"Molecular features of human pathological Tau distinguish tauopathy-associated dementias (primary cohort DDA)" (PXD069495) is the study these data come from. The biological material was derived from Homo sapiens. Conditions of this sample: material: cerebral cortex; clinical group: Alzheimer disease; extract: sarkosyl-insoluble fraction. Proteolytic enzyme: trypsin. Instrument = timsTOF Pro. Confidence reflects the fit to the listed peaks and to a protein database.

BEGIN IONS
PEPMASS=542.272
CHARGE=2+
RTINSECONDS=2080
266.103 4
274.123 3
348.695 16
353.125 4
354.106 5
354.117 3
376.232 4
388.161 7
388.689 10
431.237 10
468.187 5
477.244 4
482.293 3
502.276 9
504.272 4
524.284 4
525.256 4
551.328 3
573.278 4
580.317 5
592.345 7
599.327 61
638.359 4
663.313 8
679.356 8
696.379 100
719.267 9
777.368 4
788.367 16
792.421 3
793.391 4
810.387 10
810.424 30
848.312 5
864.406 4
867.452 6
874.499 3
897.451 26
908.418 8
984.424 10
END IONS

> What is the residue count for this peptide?
It contains 10 residues.

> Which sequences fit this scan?
WSNPPAQGAR (prob. 99%)

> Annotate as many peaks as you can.
274.12,b2+
348.70,y7++
388.16,b3+
431.24,y4+
468.19,b4-NH3+
502.28,y5+
599.33,y6+
679.36,y7-NH3+
696.38,y7+
793.39,y8-NH3+
810.42,y8+
897.45,y9+

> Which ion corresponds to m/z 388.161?
m/z 388.161 is labelled b3+, which refers to the first 3 residues (WSN), charge 1+.

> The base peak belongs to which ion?
Assignment for m/z 696.379: y7+, i.e. the last 7 residues (PPAQGAR), charge 1+.

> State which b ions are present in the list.
b2 and b3.